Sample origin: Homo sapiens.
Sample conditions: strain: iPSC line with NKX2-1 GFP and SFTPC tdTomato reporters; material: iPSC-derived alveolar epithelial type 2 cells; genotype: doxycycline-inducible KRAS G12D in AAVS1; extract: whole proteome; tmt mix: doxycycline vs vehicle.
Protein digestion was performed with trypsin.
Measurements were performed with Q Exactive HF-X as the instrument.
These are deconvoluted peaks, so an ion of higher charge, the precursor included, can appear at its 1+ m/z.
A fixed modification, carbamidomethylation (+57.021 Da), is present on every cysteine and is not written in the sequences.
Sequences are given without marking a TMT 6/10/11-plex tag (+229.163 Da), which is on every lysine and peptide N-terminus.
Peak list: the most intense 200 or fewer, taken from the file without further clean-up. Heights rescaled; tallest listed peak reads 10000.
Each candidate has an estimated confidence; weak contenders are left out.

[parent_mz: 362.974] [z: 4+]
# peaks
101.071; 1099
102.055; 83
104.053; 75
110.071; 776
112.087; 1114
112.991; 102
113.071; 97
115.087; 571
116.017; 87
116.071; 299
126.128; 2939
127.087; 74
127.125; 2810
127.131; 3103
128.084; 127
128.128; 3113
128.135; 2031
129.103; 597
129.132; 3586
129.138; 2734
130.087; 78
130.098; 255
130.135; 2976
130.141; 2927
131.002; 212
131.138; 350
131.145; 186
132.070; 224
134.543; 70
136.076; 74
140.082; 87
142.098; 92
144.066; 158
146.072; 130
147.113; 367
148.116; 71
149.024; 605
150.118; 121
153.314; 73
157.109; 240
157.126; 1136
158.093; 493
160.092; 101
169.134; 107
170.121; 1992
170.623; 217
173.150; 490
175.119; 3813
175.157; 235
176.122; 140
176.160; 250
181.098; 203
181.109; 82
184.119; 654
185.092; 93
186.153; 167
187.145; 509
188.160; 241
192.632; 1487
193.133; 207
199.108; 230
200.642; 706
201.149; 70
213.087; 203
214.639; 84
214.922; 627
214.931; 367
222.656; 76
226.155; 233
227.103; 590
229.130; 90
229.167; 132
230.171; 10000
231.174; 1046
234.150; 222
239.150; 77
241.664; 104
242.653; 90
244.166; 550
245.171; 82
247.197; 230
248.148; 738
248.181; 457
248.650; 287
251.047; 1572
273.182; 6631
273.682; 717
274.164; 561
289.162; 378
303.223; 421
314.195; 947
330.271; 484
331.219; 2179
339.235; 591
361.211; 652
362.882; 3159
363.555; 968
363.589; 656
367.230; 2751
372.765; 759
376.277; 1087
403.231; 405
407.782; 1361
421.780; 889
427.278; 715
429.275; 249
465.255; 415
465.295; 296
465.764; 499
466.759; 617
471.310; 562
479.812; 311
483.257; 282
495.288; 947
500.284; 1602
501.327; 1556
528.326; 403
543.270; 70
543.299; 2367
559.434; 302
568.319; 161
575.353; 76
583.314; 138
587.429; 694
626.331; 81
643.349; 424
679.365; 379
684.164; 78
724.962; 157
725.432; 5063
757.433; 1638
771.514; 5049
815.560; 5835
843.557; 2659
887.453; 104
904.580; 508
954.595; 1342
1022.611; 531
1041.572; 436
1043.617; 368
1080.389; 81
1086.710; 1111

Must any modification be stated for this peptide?
Modifications to report: none.

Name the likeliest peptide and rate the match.
* HQPKPEVR	0.99

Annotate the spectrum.
175.119 [y1], 403.231 [y3], 500.284 [y4], 429.275 [y5²⁺], 954.595 [y6], 367.230 [b1], 184.119 [b1²⁺], 495.288 [b2], 248.148 [b2²⁺], 157.109 [y1-H2O], 158.093 [y1-NH3], 483.257 [y4-NH3], 339.235 [a1], 101.071 [immonium Q], 102.055 [immonium E], 110.071 [immonium H], 112.087 [immonium R-NH3], 230.171 [whole tag], 126.128 [reporter], 127.125 [reporter], 127.131 [reporter], 128.128 [reporter], 128.135 [reporter], 129.132 [reporter], 129.138 [reporter], 130.135 [reporter], 130.141 [reporter], 131.138 [reporter], 131.145 [reporter], 176.122 [y1 13C], 231.174 [whole tag 13C], 248.650 [b2²⁺ 13C]

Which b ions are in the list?
b1 and b2.

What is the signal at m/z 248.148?
m/z 248.148 = b2²⁺; the first 2 residues (HQ), charge 2+.

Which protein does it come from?
Zinc finger and BTB domain-containing protein 11 (ZBTB11, O95625), residues 757 to 764.

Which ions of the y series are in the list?
y1, y3, y4, y5 and y6.